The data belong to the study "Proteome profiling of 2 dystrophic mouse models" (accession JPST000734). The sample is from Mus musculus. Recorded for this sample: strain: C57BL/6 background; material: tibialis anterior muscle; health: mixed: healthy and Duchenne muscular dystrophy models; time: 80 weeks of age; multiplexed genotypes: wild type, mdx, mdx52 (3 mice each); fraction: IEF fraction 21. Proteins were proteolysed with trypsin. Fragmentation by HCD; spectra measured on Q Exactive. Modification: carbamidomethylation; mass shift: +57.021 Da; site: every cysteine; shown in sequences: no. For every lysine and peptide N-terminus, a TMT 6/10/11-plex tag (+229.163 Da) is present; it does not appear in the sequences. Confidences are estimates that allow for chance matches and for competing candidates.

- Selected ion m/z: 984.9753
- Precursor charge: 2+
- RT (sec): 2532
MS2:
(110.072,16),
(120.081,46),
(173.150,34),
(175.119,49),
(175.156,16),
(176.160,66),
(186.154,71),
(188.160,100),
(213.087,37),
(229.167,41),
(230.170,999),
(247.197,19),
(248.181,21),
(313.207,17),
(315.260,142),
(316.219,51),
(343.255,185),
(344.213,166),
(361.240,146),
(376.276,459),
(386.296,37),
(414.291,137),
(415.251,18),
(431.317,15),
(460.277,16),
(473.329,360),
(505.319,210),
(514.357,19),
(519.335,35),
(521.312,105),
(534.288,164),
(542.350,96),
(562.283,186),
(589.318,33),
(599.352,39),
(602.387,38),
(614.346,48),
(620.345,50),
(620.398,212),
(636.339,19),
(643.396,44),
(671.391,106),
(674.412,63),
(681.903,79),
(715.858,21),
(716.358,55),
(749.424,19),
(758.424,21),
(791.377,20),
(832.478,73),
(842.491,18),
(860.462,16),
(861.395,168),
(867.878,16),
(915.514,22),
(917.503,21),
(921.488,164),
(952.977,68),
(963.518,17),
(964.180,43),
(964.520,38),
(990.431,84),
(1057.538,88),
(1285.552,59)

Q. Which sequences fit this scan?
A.
1. NW[Dioxidation]PSDEM[Oxidation]PDFPK (prob. 0.90)

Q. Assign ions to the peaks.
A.
120.081  imm(F)
230.170  cleaved tag
316.219  a1
344.213  b1
376.276  y1
473.329  y2
534.288  a2
562.283  b2
602.387  y3-H2O
620.398  y3
832.478  y5
861.395  b5
915.514  y6-CH4SO
952.977  p-CH4SO++
990.431  b6
1285.552  b9-CH4SO